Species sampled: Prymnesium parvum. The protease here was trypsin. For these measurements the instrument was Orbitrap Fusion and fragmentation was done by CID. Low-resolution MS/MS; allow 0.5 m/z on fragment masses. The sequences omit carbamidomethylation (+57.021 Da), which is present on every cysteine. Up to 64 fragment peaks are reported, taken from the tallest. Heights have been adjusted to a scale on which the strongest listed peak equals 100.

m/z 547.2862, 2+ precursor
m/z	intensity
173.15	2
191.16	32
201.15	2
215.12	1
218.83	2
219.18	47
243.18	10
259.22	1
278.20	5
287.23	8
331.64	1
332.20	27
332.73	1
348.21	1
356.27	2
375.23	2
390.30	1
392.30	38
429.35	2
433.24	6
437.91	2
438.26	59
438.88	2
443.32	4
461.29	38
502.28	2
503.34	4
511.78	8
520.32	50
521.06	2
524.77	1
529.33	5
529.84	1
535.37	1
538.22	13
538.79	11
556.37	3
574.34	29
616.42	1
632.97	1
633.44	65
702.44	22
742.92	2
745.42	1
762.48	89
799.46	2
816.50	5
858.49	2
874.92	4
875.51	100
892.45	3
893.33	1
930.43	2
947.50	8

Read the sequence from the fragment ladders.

A neutral mass of 1092.558 Da follows from the precursor at m/z 547.2862 with charge 2+.

y series | from C-terminus | start H2O + H+ (19.018):
y2 278.20: +259.18 = a gap consistent with C(+57.02) + V, or K/Q + M
y3 392.30: +114.10 = N
y4 520.32: +128.02 = K/Q
y5 633.44: +113.12 = L/I
y6 762.48: +129.04 = E
y7 875.51: +113.03 = L/I
Step from the last y ion to MH+: 218.06 = a gap consistent with A + F, or A + M(+15.99), or M + S

b series from the N-terminal end, starting value H+ (1.007):
b2 219.18: +218.17 = a gap consistent with A + F, or A + M(+15.99), or M + S
b3 332.20: +113.02 = L/I
b4 461.29: +129.09 = E
b5 574.34: +113.05 = L/I
b6 702.44: +128.10 = K/Q
b7 816.50: +114.06 = N
b8 947.50: +131.00 = M
(MH+ - H2O) less the final b ion: 128.05 = K/Q

Combined: {218.17}LEL(K/Q)NM(K/Q). These steps give only the mass of each gap. L stands for leucine or isoleucine, which have the same mass.

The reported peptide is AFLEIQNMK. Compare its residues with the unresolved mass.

218.17 = AF (calculated 218.106)
Total: 1092.564 Da calculated, 1092.558 Da from the precursor.

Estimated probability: 99%
Fragment ions:
a2	191.16
b2	219.18
y2	278.20
b3	332.20
y3	392.30
y7-H2O++	429.35
a4	433.24
y7++	438.26
b4-H2O	443.32
b4	461.29
y4-H2O	502.28
y8++	511.78
y4	520.32
prec-H2O++	538.22
b5-H2O	556.37
b5	574.34
y5	633.44
b6	702.44
y6	762.48
b7	816.50
y7	875.51
b8-NH3	930.43
b8	947.50